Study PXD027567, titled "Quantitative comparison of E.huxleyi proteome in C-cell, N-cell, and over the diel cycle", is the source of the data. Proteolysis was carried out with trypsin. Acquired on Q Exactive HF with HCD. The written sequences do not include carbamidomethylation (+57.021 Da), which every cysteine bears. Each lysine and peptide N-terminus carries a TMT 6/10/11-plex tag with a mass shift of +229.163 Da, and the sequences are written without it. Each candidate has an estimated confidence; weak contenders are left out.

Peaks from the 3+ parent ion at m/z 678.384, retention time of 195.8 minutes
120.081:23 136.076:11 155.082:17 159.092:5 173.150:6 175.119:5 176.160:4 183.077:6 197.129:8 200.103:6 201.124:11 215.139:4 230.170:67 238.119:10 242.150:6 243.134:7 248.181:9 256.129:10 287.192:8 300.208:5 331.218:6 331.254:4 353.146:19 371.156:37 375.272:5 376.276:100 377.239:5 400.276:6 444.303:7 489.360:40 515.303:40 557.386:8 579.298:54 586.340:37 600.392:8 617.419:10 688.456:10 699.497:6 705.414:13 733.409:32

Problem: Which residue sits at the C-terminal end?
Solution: K (lysine).

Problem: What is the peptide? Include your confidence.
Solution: GLDAFPGTDLEAQLK - 0.99

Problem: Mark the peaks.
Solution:
y1	376.276
tag ion	230.170
b3	515.303
y2	489.360
b4	586.340
internal PGTD	371.156
b5	733.409
imm F	120.081
internal PG	155.082
a5	705.414
y4	688.456
internal PGT-H2O	238.119
internal PGT	256.129
y3	617.419
y3-NH3	600.392
b1	287.192
internal LE	243.134
b2	400.276
internal AQ	200.103
internal QL	242.150
internal LE-CO	215.139

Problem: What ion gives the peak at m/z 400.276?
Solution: Peak m/z 400.276 -> b2: the first 2 residues (GL), charge 1+.